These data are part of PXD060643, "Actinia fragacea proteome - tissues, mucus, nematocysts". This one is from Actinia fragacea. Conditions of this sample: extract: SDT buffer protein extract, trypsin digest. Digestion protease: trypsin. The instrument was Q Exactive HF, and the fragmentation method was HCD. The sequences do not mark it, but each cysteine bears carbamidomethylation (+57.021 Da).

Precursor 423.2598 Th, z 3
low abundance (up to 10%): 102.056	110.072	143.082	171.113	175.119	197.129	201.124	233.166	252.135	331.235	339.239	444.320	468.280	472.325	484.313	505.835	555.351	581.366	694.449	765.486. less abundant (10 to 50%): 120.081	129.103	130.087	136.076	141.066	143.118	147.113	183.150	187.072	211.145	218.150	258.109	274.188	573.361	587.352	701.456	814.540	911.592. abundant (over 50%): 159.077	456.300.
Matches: {"DAAVPLKELLAK": "99%"}
PTMs: none
Theoretical neutral mass: 1266.7547 Da
Precursor mass error: +2.2 ppm
Share of listed intensity explained: 84%
Bonds covered: 10 of 11
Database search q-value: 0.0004
Protein: protein-serine/threonine phosphatase (LOC116293605, A0A6P8HKL3)
Neutral mass: 1266.758 Da
Order taken from the database: D1-A2
Annotated peaks:
- 102.056: Imm-E
- 129.103: y1-18
- 130.087: y1-17
- 143.082: internal AA
- 143.118: internal AV-28
- 147.113: y1
- 159.077: a2
- 171.113: internal AV
- 183.150: internal PL-28
- 187.072: b2
- 197.129: internal VP
- 201.124: y2-17
- 211.145: internal PL
- 218.150: y2
- 258.109: b3
- 331.235: y3
- 339.239: internal PLK
- 444.320: y4
- 456.300: y8^2
- 468.280: internal PLKE
- 484.313: internal LKEL
- 505.835: y9^2
- 555.351: y5-18
- 573.361: y5
- 581.366: internal PLKEL
- 694.449: internal PLKELL
- 701.456: y6
- 814.540: y7
- 911.592: y8